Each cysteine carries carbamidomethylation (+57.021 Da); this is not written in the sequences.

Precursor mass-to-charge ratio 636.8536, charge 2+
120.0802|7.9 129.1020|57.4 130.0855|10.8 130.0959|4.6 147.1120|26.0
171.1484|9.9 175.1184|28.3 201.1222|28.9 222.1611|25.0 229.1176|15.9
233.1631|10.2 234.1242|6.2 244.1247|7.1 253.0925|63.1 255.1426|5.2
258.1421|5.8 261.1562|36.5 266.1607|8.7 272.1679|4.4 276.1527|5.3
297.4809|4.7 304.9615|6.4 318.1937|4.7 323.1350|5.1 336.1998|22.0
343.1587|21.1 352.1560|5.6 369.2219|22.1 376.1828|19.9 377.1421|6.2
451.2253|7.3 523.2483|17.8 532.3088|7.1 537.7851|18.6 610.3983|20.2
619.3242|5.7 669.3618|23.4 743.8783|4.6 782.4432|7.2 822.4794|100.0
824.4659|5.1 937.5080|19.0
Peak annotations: {"822.4794": "y7", "175.1184": "y1", "369.2219": "y3", "336.1998": "b3", "610.3983": "y5", "937.5080": "y8", "537.7851": "y9 2+", "171.1484": "a2", "451.2253": "b4", "255.1426": "y2-NH3", "318.1937": "b3-H2O", "272.1679": "y2"}
Candidate: VVHDPDKLPPR (near certain)
Mods: none | Mass error: -4.7 ppm | Intensity explained: 36% | Bonds covered: 7 of 10 | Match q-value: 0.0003 | Organism: Mus musculus | Order not fixed by the main ion series: P5-D6, K7-L8

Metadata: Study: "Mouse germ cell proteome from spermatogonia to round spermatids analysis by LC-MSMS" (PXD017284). Biological source: Mus musculus. Conditions of this sample: material: male germ cells; fraction: fraction 2. The protease here was trypsin. Setup: Q Exactive HF, HCD.